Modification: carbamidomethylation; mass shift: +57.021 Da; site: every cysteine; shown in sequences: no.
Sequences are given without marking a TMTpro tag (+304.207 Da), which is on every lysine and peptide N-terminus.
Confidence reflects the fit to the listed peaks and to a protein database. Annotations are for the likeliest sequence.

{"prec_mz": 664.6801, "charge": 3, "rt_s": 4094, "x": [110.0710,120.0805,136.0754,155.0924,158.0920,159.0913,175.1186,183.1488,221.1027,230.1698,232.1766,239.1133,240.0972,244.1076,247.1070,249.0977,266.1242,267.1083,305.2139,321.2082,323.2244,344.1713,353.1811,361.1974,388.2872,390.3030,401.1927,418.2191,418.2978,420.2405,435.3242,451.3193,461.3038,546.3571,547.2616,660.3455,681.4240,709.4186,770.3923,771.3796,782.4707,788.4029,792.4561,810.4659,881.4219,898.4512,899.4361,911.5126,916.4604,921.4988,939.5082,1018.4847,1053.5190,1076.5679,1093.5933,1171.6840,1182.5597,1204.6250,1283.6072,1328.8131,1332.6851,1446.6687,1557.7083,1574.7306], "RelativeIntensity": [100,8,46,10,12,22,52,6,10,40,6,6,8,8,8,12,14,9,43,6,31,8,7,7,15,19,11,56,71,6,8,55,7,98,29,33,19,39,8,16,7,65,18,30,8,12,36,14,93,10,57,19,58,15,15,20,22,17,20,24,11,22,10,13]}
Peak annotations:
175.1186 y1 +R
361.1974 y2 +W
418.2191 y3 +G
547.2616 y4 +E
660.3455 y5 +L
788.4029 y6 +Q
916.4604 y7 +Q
1053.5190 y8 +H
1182.5597 y9 +E
1283.6072 y10 +T
1446.6687 y11 +Y
1574.7306 y12 +Q
418.2978 b1 +L
546.3571 b2 +Q
709.4186 b3 +Y
810.4659 b4 +T
939.5082 b5 +E
1076.5679 b6 +H
1204.6250 b7 +Q
1332.6851 b8 +Q
158.0920 y1-NH3
344.1713 y2-NH3
401.1927 y3-NH3
770.3923 y6-H2O
771.3796 y6-NH3
898.4512 y7-H2O
899.4361 y7-NH3
1557.7083 y12-NH3
792.4561 b4-H2O
921.4988 b5-H2O
390.3030 a1
681.4240 a3
782.4707 a4
911.5126 a5
239.1133 EH-CO internal
244.1076 GW internal
249.0977 EH-H2O internal
266.1242 HQ internal
267.1083 EH internal
110.0710 imm. H
136.0754 imm. Y
159.0913 imm. W
305.2139 tag ion
Call: LQYTEHQQLEGWR
Est. probability: 99%
Other possibilities: none found
Formula: C83[13C]7H135N23[15N]2O26
Intensity explained: 80%
Protein: Alpha-globin transcription factor CP2 (Tfcp2, Q9ERA0)
Protein positions: 129-141
Observed mass: 1991.018 Da
Residues whose order the peaks leave open: none

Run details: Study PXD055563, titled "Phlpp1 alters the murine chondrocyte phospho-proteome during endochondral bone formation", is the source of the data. Species sampled: Mus musculus. The sample: material: chondrocytes; extract: total protein (unenriched); fraction: 01. Protease used: trypsin. Acquired on Orbitrap Fusion Lumos.